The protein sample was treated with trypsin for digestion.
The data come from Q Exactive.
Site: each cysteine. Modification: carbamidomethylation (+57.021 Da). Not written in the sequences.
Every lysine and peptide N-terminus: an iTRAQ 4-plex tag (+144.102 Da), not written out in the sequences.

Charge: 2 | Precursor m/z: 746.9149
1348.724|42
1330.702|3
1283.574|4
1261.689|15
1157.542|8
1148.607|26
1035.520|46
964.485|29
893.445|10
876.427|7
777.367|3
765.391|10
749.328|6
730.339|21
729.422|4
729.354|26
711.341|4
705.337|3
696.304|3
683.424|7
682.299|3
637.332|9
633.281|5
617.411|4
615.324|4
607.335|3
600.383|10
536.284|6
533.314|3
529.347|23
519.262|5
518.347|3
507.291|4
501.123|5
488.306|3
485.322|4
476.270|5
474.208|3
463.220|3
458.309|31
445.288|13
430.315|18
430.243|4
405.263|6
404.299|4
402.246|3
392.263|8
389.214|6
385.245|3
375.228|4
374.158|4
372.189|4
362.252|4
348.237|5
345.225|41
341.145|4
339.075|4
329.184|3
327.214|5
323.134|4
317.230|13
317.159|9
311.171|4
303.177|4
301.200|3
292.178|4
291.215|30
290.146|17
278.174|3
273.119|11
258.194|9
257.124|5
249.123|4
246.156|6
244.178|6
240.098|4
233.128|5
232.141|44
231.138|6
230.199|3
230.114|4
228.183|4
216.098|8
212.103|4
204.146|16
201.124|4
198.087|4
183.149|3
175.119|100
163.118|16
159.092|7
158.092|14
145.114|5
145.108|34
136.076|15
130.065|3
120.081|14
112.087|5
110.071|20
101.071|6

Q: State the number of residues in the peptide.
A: Peptide length = 12 residues.

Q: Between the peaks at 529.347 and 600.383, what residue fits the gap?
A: The distance between the peaks is 71.036, which fits the residue mass of alanine (A), 71.037.

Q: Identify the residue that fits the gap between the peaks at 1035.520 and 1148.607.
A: The gap amounts to 113.087; the matching residue is leucine or isoleucine (L/I) at residue mass 113.084.

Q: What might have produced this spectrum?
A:
* SLLAAQQTFVDR | 0.99

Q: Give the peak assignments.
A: y1 at 175.119 | y9 at 1035.520 | b1 at 232.141 | b2 at 345.225 | tag ion at 145.108 | b3 at 458.309 | y8 at 964.485 | y10 at 1148.607 | b4 at 529.347 | a3 at 430.315 | y2 at 290.146 | a1 at 204.146 | y11 at 1261.689 | imm(F) at 120.081 | y1-NH3 at 158.092 | a2 at 317.230 | y2-NH3 at 273.119 | y6 at 765.391 | y7 at 893.445 | b5 at 600.383 | y5 at 637.332 | y7-NH3 at 876.427 | imm(Q) at 101.071 | y4 at 536.284 | y3 at 389.214 | internal QQ at 257.124 | imm(R-NH3) at 112.087 | b2-H2O at 327.214 | internal QT-H2O at 212.103 | y3-NH3 at 372.189 | internal TF at 249.123 | internal QT at 230.114 | internal TFVD at 463.220

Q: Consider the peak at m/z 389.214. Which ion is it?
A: The m/z 389.214 peak is y3, meaning the last 3 residues (VDR), charge 1+.

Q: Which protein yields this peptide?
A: Phosphatidylinositol 3-kinase catalytic subunit type 3 (Pik3c3, Q6PF93), residues 540 to 551.

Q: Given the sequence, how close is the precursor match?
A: The m/z calculates to 746.9156, so the error is -1.0 ppm.

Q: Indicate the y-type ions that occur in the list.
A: y1, y2, y3, y4, y5, y6, y7, y8, y9, y10 and y11.